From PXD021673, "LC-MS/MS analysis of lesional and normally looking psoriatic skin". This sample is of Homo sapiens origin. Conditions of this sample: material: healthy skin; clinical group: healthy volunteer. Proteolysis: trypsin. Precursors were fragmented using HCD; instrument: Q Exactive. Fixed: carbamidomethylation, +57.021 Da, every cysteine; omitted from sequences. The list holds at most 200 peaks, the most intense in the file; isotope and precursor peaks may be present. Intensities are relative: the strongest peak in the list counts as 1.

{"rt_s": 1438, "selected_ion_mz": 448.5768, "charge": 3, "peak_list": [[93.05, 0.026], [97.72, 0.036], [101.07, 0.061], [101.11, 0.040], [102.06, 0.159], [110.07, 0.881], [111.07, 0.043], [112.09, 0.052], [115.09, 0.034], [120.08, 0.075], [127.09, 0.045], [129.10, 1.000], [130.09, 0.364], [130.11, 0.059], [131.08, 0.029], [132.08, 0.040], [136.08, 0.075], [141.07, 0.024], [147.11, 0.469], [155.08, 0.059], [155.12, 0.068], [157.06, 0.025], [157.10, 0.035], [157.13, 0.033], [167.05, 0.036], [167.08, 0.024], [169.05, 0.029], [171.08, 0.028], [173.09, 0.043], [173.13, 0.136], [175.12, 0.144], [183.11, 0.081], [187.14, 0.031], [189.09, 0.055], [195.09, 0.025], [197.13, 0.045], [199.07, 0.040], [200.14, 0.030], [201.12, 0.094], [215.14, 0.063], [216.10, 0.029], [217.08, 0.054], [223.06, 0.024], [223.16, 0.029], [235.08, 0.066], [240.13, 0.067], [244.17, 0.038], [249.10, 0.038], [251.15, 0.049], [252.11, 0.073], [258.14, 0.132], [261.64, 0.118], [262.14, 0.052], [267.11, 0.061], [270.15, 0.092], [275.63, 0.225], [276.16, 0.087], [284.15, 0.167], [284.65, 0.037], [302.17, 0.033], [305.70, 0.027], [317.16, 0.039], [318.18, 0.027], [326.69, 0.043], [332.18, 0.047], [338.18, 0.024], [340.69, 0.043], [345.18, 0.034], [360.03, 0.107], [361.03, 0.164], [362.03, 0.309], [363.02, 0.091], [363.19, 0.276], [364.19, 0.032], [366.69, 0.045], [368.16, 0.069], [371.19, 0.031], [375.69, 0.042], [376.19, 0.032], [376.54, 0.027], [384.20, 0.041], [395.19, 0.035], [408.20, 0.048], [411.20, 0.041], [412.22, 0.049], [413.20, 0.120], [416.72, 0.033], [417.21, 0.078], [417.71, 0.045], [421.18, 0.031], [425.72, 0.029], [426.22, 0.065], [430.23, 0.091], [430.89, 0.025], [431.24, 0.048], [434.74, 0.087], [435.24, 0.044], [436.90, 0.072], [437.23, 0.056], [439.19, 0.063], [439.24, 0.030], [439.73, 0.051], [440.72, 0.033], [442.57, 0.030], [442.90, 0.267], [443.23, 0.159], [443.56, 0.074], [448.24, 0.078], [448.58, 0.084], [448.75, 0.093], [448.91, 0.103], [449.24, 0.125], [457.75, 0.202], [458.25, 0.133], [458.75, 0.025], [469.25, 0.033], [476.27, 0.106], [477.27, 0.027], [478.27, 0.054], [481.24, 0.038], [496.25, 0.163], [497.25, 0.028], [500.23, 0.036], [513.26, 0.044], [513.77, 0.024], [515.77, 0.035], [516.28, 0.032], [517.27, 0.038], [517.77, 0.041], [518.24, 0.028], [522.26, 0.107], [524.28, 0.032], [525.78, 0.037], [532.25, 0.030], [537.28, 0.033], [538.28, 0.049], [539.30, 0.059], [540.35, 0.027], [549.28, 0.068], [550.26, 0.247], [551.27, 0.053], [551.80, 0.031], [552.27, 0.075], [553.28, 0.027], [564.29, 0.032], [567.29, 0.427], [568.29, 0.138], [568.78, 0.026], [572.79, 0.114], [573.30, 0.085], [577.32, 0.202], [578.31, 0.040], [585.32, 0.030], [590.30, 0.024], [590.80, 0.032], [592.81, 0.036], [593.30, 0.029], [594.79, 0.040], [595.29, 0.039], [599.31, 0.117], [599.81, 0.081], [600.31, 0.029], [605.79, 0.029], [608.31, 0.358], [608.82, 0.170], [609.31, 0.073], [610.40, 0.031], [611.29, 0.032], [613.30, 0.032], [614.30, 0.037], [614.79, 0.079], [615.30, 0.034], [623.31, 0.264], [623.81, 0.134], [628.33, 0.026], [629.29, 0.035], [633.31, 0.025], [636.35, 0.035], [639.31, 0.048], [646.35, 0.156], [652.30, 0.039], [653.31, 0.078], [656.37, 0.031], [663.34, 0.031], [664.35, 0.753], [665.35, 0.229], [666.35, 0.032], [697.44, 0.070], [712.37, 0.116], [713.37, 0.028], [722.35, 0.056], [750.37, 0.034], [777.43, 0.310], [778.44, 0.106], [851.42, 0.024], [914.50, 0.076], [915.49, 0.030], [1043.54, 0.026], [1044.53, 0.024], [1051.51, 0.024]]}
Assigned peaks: a1 101.11; E immonium 102.06; H immonium 110.07; H immonium iso1 111.07; y1-H2O 129.10; y1-NH3 130.09; y1-H2O iso1 130.11; y1 147.11; internal ST-H2O 171.08; y3-H2O++ 173.09; internal LS-CO 173.13; b2-NH3 183.11; internal TL-CO 187.14; internal ST 189.09; internal TL-H2O 197.13; internal SE-H2O 199.07; b2 200.14; internal LS 201.12; internal TL 215.14; internal SE 217.08; internal HL-CO 223.16; internal EH-H2O 249.10; internal HL 251.15; y2-H2O 258.14; internal EH 267.11; b5-NH3++ 275.63; y2 276.16; b5++ 284.15; b5++ iso1 284.65; internal LST 302.17; b6-NH3++ 332.18; internal HLS 338.18; b6++ 340.69; y3-H2O 345.18; y3 363.19; y3 iso1 364.19; internal TEH 368.16; b7-NH3++ 375.69; b7++ 384.20; b4-H2O 412.22; b4-NH3 413.20; b8-H2O++ 425.72; b8-NH3++ 426.22; b4 430.23; b4 iso1 431.24; internal ATEH 439.19; p-H2O+++ 442.57; p-NH3+++ 442.90; p-NH3+++ iso1 443.23; y8++ 457.75; y8++ iso1 458.25; y8++ iso2 458.75; y4 476.27; y4 iso1 477.27; internal TEHL 481.24; y9-H2O++ 513.26; y9-H2O++ iso1 513.77; b10-H2O++ 525.78; b5-H2O 549.28; b5-NH3 550.26; b5-NH3 iso1 551.27; b5 567.29; b5 iso1 568.29; y10++ 572.79; y10++ iso1 573.30; y5 577.32; b11-H2O++ 590.30; b11-NH3++ 590.80; b11++ 599.31; b11++ iso1 599.81; b11++ iso2 600.31; y11++ 608.31; y11++ iso1 608.82; y11++ iso2 609.31; y6-H2O 646.35; b6-NH3 663.34; y6 664.35; y6 iso1 665.35; y6 iso2 666.35; b7-NH3 750.37; y7 777.43; y7 iso1 778.44; b8-NH3 851.42; y8 914.50; y9 1043.54; y9 iso1 1044.53
Top candidate: KATEHLSTLSEK, probability 99%
Error: -0.5 ppm; Matched intensity: 63%; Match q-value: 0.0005; Source protein: Apolipoprotein A-I (APOA1, P02647); Residues: 219-230; Cleavage: one end was not made by the enzyme; Order not shown by the fragments: none